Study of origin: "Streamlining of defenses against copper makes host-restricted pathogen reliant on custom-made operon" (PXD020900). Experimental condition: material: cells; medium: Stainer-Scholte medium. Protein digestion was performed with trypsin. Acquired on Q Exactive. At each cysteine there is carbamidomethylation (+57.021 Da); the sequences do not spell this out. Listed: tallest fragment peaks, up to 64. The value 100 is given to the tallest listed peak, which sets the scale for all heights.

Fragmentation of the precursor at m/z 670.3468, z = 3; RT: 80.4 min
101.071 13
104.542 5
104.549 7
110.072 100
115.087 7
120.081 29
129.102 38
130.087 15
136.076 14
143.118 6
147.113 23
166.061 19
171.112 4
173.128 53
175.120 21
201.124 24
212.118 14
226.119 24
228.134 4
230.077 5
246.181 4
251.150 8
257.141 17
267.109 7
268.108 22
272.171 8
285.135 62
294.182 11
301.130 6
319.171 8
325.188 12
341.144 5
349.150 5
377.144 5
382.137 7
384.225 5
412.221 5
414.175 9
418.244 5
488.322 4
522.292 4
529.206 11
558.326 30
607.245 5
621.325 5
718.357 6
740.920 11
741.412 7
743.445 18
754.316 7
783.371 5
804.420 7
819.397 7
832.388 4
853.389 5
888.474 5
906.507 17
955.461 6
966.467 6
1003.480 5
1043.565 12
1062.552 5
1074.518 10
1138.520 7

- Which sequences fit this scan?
  FHEDPQVLHYGKPGTGVK (confidence 99%)

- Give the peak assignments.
  110.072 = imm(H), 285.135 = b2, 129.102 = y1-H2O, 558.326 = y6, 120.081 = imm(F), 226.119 = int. PQ, 147.113 = y1, 743.445 = y8, 257.141 = a2, 906.507 = y9, 130.087 = y1-NH3, 136.076 = imm(Y), 101.071 = imm(Q), 325.188 = int. PQV, 1043.565 = y10, 529.206 = b4, 740.920 = y14^2, 414.175 = b3, 251.150 = int. LH, 382.137 = int. HED, 754.316 = b6, 267.109 = int. HE, 966.467 = b8, 301.130 = int. HY, 412.221 = int. PGTGV, 341.144 = int. DPQ, 853.389 = b7, 621.325 = y17^3, 384.225 = int. KPGT, 228.134 = int. QV, 246.181 = y2, 522.292 = y10^2